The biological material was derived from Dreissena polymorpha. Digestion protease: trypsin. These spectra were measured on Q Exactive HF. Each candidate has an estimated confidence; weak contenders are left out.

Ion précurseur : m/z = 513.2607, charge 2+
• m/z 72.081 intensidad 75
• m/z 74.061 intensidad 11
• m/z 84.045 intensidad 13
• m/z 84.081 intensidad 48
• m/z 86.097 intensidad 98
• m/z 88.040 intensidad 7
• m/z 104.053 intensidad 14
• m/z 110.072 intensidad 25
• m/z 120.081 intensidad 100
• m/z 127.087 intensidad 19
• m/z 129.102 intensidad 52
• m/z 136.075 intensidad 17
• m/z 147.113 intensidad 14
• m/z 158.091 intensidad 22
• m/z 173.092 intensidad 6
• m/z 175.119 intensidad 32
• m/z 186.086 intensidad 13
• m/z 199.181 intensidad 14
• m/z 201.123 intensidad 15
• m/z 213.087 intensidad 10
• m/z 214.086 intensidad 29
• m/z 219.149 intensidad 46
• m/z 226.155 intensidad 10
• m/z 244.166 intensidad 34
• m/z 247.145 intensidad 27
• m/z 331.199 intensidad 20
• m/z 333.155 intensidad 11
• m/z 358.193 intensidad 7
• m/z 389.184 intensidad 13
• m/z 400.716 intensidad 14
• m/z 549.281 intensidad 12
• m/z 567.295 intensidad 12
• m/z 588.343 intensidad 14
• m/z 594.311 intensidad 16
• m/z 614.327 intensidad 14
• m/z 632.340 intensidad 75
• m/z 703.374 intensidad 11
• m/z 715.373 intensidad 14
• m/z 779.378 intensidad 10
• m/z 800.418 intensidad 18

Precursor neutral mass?
It comes to 1024.507 Da, via (m/z − 1.00728) × 2.

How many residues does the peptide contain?
Its length is 9 residues.

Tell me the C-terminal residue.
Lysine [K].

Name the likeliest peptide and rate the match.
VFM(+15.99)PGFSPK
Estimated confidence: 99%
Other candidates: -

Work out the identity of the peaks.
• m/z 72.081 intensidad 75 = imm(V)
• m/z 74.061 intensidad 11 = none
• m/z 84.045 intensidad 13 = none
• m/z 84.081 intensidad 48 = imm(K-17)
• m/z 86.097 intensidad 98 = none
• m/z 88.040 intensidad 7 = none
• m/z 104.053 intensidad 14 = imm(M)
• m/z 110.072 intensidad 25 = none
• m/z 120.081 intensidad 100 = imm(F)
• m/z 127.087 intensidad 19 = none
• m/z 129.102 intensidad 52 = y1-18
• m/z 136.075 intensidad 17 = none
• m/z 147.113 intensidad 14 = y1
• m/z 158.091 intensidad 22 = none
• m/z 173.092 intensidad 6 = none
• m/z 175.119 intensidad 32 = none
• m/z 186.086 intensidad 13 = none
• m/z 199.181 intensidad 14 = none
• m/z 201.123 intensidad 15 = none
• m/z 213.087 intensidad 10 = none
• m/z 214.086 intensidad 29 = none
• m/z 219.149 intensidad 46 = a2
• m/z 226.155 intensidad 10 = y2-18
• m/z 244.166 intensidad 34 = y2
• m/z 247.145 intensidad 27 = b2
• m/z 331.199 intensidad 20 = y3
• m/z 333.155 intensidad 11 = none
• m/z 358.193 intensidad 7 = none
• m/z 389.184 intensidad 13 = internal-PGFS
• m/z 400.716 intensidad 14 = none
• m/z 549.281 intensidad 12 = none
• m/z 567.295 intensidad 12 = none
• m/z 588.343 intensidad 14 = none
• m/z 594.311 intensidad 16 = none
• m/z 614.327 intensidad 14 = y6-18
• m/z 632.340 intensidad 75 = y6
• m/z 703.374 intensidad 11 = none
• m/z 715.373 intensidad 14 = y7-64
• m/z 779.378 intensidad 10 = y7
• m/z 800.418 intensidad 18 = none

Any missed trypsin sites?
Missed cleavages: none.

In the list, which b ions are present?
b2.